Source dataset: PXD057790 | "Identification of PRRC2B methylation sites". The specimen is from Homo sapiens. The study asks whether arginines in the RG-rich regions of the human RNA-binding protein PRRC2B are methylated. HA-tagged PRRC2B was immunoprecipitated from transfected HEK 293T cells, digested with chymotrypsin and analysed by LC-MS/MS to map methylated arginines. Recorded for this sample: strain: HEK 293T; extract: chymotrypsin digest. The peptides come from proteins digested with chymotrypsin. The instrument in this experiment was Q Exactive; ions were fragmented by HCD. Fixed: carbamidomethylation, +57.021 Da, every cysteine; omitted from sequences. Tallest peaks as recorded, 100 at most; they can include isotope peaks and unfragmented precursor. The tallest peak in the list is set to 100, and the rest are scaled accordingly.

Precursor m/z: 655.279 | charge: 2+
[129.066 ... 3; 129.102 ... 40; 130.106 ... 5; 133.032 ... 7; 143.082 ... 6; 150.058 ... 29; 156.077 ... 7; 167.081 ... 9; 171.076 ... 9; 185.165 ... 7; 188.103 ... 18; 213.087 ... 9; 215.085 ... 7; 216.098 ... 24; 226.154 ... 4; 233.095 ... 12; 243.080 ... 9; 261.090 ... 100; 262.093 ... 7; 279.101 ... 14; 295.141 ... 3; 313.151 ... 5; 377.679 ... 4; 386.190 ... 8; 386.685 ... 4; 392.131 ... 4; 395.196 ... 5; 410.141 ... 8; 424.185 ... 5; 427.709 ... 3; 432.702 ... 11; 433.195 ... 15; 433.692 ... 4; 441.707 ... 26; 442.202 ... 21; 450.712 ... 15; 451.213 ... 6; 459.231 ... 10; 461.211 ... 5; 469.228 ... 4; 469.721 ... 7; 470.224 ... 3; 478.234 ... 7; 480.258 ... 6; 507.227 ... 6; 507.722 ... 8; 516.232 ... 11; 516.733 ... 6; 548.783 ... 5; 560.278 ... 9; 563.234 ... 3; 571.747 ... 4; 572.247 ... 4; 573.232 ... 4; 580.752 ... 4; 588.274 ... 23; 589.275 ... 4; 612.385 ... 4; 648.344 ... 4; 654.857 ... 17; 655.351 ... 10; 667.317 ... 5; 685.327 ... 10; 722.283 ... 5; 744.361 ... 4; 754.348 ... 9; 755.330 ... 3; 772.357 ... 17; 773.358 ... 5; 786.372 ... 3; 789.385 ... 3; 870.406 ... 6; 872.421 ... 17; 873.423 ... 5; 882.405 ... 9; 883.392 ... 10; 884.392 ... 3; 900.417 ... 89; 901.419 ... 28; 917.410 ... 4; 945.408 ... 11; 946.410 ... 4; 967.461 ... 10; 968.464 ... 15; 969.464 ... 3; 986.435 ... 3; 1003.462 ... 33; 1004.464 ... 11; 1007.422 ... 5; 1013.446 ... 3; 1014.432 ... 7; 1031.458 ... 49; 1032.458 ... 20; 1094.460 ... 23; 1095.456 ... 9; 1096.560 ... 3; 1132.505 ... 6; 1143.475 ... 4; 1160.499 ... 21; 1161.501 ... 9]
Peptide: NTSREPSQMEM [99%]
Chemical formula: C50H84N16O21S2
Calculated mass: 1308.5438 Da
Matched intensity: 71%
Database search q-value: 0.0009
Precursor neutral mass: 1308.543 Da
Peak identities: 261.090 is y2-H2O, 900.417 is b8, 1031.458 is b9, 1003.462 is a9, 150.058 is y1, 901.419 is b8 13C, 441.707 is b8-H2O^2+, 216.098 is b2, 1094.460 is y9, 588.274 is b5, 442.202 is b4-NH3, 1160.499 is b10, 1032.458 is b9 13C, 188.103 is a2, 872.421 is a8, 772.357 is b7, 450.712 is b8^2+, 279.101 is y2, 1004.464 is a9 13C, 516.232 is b9^2+, 459.231 is b4, 685.327 is b6, 883.392 is b8-NH3, 560.278 is a5, 1095.456 is y9 13C, 1161.501 is b10 13C, 882.405 is b8-H2O, 754.348 is b7-H2O, 507.722 is b9-NH3^2+, 410.141 is y3, 1014.432 is b9-NH3, 262.093 is y2-H2O 13C, 507.227 is b9-H2O^2+, 1132.505 is a10, 451.213 is b8^2+ 13C, 516.733 is b9^2+ 13C, 313.151 is int. PSQ, 722.283 is y6, 1007.422 is y8, 667.317 is b6-H2O, 773.358 is b7 13C, 873.423 is a8 13C, 573.232 is int. PSQME, 589.275 is b5 13C, 571.747 is b10-H2O^2+, 386.685 is b7^2+, 392.131 is y3-H2O, 744.361 is a7, 377.679 is b7-H2O^2+, 580.752 is b10^2+, 1143.475 is b10-NH3, 572.247 is b10-H2O^2+ 13C, 755.330 is b7-NH3, 884.392 is b8-NH3 13C, 295.141 is int. PSQ-H2O, 1013.446 is b9-H2O